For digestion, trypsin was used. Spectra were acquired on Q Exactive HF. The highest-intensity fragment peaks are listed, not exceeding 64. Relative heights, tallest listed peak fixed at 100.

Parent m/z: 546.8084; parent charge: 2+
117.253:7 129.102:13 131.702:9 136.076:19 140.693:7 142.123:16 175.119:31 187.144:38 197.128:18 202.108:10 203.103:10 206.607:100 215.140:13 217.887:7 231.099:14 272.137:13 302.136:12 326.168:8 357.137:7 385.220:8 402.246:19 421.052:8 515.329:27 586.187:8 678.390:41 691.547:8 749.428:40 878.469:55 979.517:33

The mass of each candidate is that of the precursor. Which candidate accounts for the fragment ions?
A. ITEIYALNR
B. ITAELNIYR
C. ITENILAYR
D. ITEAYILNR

Candidate D.

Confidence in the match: 99%
Fragment matches:
136.08: immonium Y
175.12: y1
187.14: a2
197.13: b2-H2O
203.10: int. TE-CO
215.14: b2
231.10: int. TE
272.14: y2-NH3
302.14: int. TEA
326.17: b3-H2O
385.22: y3-NH3
402.25: y3
515.33: y4
678.39: y5
749.43: y6
878.47: y7
979.52: y8